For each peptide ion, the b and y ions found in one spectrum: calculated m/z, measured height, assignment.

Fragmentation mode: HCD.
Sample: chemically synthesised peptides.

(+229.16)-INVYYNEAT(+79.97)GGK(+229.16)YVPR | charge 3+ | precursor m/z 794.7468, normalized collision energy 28
mz=175.119, rel=50, ann=y1;
mz=272.172, rel=280, ann=y2;
mz=343.254, rel=160, ann=b1;
mz=371.240, rel=60, ann=y3;
mz=446.284, rel=40, ann=y5^2+;
mz=457.297, rel=40, ann=b2;
mz=474.795, rel=50, ann=y6^2+;
mz=503.306, rel=999, ann=y7^2+;
mz=534.303, rel=40, ann=y4;
mz=556.366, rel=90, ann=b3;
mz=593.813, rel=30, ann=y8^2+;
mz=629.331, rel=50, ann=y9^2+;
mz=719.429, rel=130, ann=b4;
mz=882.492, rel=70, ann=b5;
mz=924.969, rel=30, ann=b12^2+;
mz=963.472, rel=40, ann=y14^2+;
mz=996.535, rel=40, ann=b6;
mz=1006.500, rel=50, ann=b13^2+;
mz=1056.034, rel=170, ann=b14^2+;
mz=1104.561, rel=20, ann=b15^2+;
mz=1125.578, rel=70, ann=b7;
mz=1196.615, rel=20, ann=b8

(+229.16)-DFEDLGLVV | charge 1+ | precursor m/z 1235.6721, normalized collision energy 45
mz=345.197, rel=999, ann=b1;
mz=492.266, rel=220, ann=b2;
mz=621.308, rel=270, ann=b3;
mz=736.335, rel=899, ann=b4;
mz=849.419, rel=80, ann=b5;
mz=906.441, rel=130, ann=b6

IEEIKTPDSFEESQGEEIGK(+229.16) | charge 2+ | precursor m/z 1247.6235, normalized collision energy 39
mz=376.276, rel=619, ann=y1;
mz=433.297, rel=999, ann=y2;
mz=546.381, rel=490, ann=y3;
mz=675.424, rel=320, ann=y4;
mz=804.466, rel=100, ann=y5;
mz=861.488, rel=400, ann=y6;
mz=989.547, rel=100, ann=y7;
mz=1013.515, rel=90, ann=b9;
mz=1076.578, rel=210, ann=y8;
mz=1160.583, rel=60, ann=b10;
mz=1205.621, rel=110, ann=y9;
mz=1334.664, rel=70, ann=y10;
mz=1418.669, rel=50, ann=b12;
mz=1481.732, rel=40, ann=y11;
mz=1505.701, rel=30, ann=b13;
mz=1568.764, rel=110, ann=y12;
mz=1780.844, rel=160, ann=y14

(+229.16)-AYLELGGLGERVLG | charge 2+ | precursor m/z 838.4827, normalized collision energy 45
mz=189.123, rel=70, ann=y2;
mz=301.207, rel=999, ann=b1;
mz=444.293, rel=220, ann=y4;
mz=464.271, rel=709, ann=b2;
mz=573.336, rel=30, ann=y5;
mz=577.355, rel=370, ann=b3;
mz=630.357, rel=40, ann=y6;
mz=694.890, rel=20, ann=b11^2+;
mz=706.397, rel=629, ann=b4;
mz=744.425, rel=20, ann=b12^2+;
mz=800.462, rel=40, ann=y8;
mz=819.481, rel=110, ann=b5;
mz=857.484, rel=80, ann=y9;
mz=876.503, rel=130, ann=b6;
mz=933.524, rel=250, ann=b7;
mz=970.568, rel=130, ann=y10;
mz=1046.608, rel=30, ann=b8;
mz=1099.611, rel=50, ann=y11;
mz=1103.630, rel=20, ann=b9;
mz=1212.695, rel=40, ann=y12;
mz=1232.672, rel=30, ann=b10;
mz=1375.758, rel=30, ann=y13

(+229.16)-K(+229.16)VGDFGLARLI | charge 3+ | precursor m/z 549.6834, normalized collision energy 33
mz=132.102, rel=38, ann=y1;
mz=245.186, rel=51, ann=y2;
mz=294.218, rel=114, ann=b1^2+;
mz=343.752, rel=101, ann=b2^2+;
mz=372.263, rel=63, ann=b3^2+;
mz=429.776, rel=999, ann=b4^2+;
mz=472.324, rel=25, ann=y4;
mz=503.310, rel=51, ann=b5^2+;
mz=531.821, rel=126, ann=b6^2+;
mz=588.363, rel=202, ann=b7^2+;
mz=623.882, rel=152, ann=b8^2+;
mz=642.430, rel=63, ann=y6;
mz=789.498, rel=367, ann=y7;
mz=961.547, rel=51, ann=y9;
mz=1060.615, rel=38, ann=y10

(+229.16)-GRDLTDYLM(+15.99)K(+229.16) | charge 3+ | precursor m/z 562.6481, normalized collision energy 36
mz=222.150, rel=10, ann=b2^2+;
mz=279.664, rel=140, ann=b3^2+;
mz=318.701, rel=20, ann=y3^2+;
mz=336.206, rel=10, ann=b4^2+;
mz=376.276, rel=120, ann=y1;
mz=386.729, rel=20, ann=b5^2+;
mz=444.243, rel=999, ann=b6^2+;
mz=523.311, rel=90, ann=y2;
mz=525.775, rel=140, ann=b7^2+;
mz=558.320, rel=40, ann=b3;
mz=582.317, rel=90, ann=b8^2+;
mz=636.395, rel=30, ann=y3;
mz=655.834, rel=10, ann=b9^2+;
mz=799.459, rel=50, ann=y4;
mz=887.478, rel=30, ann=b6;
mz=1050.542, rel=10, ann=b7

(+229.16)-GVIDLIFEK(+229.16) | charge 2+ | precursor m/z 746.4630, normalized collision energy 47
mz=287.192, rel=470, ann=b1;
mz=376.276, rel=220, ann=y1;
mz=386.260, rel=390, ann=b2;
mz=499.344, rel=110, ann=b3;
mz=505.318, rel=100, ann=y2;
mz=614.371, rel=999, ann=b4;
mz=652.387, rel=130, ann=y3;
mz=727.455, rel=190, ann=b5;
mz=765.471, rel=40, ann=y4;
mz=840.539, rel=60, ann=b6;
mz=878.555, rel=30, ann=y5;
mz=987.608, rel=10, ann=b7;
mz=993.582, rel=10, ann=y6